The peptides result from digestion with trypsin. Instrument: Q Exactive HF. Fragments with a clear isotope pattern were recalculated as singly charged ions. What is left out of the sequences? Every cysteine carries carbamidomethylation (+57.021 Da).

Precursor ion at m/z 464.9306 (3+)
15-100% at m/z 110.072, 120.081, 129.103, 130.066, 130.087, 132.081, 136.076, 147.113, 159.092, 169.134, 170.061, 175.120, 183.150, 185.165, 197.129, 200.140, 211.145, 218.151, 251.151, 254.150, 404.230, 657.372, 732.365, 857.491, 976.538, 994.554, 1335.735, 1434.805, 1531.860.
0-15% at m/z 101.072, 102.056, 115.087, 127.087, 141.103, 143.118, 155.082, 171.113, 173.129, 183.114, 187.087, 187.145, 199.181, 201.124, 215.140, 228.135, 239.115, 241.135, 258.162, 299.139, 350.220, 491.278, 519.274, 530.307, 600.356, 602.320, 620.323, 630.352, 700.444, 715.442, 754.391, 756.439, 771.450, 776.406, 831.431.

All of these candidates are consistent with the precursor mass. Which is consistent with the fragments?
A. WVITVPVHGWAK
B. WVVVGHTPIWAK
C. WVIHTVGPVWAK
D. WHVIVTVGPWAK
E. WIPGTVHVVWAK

C - WVIHTVGPVWAK. b and y ions that find a matching peak: 4 for A, 3 for B, 8 for C, 5 for D and 3 for E.

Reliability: 99%
Fragment ions: 147.113 (y1 +K), 218.151 (y2 +A), 404.230 (y3 +W), 600.356 (y5 +PV), 657.372 (y6 +G), 756.439 (y7 +V), 857.491 (y8 +T), 994.554 (y9 +H), 129.103 (y1-H2O), 130.087 (y1-NH3), 200.140 (y2-H2O), 201.124 (y2-NH3), 976.538 (y9-H2O), 258.162 (a2), 254.150 (internal-VGP), 350.220 (internal-VIH), 110.072 (imm(H)), 159.092 (imm(W))